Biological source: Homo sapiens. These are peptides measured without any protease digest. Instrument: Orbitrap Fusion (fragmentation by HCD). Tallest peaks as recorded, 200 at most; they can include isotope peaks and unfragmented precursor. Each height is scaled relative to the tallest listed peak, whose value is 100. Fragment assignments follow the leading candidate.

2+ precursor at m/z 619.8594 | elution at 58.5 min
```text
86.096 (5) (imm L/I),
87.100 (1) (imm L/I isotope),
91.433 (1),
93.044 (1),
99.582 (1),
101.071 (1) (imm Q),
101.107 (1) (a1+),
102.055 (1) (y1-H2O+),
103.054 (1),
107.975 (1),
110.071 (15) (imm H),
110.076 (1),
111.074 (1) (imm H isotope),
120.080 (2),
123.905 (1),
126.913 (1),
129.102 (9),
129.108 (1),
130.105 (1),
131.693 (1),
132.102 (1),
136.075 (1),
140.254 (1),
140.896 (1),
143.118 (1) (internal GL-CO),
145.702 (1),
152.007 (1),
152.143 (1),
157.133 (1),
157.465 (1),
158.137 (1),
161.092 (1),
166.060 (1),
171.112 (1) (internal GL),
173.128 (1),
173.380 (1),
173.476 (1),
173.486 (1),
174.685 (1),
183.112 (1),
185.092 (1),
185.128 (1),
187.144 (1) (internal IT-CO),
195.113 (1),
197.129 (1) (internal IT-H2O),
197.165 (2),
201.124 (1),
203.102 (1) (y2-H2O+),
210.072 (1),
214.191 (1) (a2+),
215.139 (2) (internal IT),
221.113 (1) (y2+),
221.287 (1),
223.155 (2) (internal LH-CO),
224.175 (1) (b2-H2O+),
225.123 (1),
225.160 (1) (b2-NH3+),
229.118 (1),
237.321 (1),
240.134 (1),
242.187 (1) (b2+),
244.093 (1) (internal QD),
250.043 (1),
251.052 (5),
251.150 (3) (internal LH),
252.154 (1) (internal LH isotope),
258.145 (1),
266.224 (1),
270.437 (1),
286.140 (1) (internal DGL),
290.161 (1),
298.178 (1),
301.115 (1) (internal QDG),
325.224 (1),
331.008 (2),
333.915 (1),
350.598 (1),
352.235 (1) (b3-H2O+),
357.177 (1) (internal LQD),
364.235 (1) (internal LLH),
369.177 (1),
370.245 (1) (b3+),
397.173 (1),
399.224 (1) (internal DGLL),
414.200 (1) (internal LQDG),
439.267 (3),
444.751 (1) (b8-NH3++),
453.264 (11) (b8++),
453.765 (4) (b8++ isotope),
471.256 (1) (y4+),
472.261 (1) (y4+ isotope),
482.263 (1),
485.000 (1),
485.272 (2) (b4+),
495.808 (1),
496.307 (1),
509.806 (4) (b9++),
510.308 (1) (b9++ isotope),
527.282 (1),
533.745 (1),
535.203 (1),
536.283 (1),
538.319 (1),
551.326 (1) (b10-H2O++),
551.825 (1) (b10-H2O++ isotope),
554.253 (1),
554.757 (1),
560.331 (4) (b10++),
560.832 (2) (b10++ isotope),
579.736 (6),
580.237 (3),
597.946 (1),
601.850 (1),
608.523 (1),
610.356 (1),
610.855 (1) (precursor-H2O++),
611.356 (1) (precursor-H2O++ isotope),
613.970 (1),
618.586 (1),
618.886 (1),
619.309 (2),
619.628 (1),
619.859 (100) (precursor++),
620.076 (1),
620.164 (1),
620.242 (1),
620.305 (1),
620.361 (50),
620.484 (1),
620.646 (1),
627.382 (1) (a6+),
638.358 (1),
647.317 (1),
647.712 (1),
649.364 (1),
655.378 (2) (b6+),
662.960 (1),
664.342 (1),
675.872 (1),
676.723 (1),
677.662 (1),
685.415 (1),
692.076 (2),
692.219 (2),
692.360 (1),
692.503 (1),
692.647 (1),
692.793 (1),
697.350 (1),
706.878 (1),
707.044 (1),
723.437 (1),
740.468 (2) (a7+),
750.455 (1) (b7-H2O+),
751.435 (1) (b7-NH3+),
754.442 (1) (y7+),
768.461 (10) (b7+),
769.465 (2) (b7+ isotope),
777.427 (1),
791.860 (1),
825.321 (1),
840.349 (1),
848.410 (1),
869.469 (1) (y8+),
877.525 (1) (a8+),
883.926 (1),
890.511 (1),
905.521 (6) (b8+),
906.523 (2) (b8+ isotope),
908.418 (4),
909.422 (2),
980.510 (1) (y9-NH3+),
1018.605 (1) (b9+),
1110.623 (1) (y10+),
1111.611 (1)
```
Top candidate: KLQDGLLHITT
Reliability: high, 99%
Mods: none
Formula: C55H95N15O17
Calculated monoisotopic mass: 1237.7030 Da
Mass error: +1.0 ppm
Matched intensity: 59%
Bonds covered: 9 of 10
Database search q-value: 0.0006
From protein: Metalloproteinase inhibitor 1 (TIMP1, P01033)
Residues: 111-121
Species: Homo sapiens